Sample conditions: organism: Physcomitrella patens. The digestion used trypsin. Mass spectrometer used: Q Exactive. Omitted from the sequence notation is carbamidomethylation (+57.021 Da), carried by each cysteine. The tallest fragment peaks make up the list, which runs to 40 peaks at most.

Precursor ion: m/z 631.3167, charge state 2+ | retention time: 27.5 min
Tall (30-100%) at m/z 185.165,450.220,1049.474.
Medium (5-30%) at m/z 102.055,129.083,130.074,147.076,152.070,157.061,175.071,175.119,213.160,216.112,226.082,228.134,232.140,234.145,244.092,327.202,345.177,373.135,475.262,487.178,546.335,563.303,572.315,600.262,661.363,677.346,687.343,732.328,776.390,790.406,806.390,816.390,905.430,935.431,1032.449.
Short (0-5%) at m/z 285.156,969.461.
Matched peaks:
ion	m/z
y_2	234.15
y_4	450.22
y_5	563.30
y_6	677.35
y_7	806.39
y_8	935.43
y_9	1049.47
b_2	213.16
b_3	327.20
y_3-H2O	345.18
y_9-NH3	1032.45
a_2	185.17
int. NE-H2O	226.08
int. IN	228.13
int. NE	244.09
int. NEE	373.14
int. NEEN	487.18
immonium E	102.06
Likeliest peptide: VINEENISESK, 0.99
Mods: none; Chemical formula: C52H88N14O22; Calculated mass: 1260.6198 Da; Mass error: -0.7 ppm; Matched intensity: 63%; Cleavages seen: 7 of 10; Source protein: ATP synthase subunit beta, chloroplastic (atpB, P80658); Position in protein: 221-231; Observed mass: 1260.619 Da; Order taken from the database: V1-I2, S8-E9, S10-K11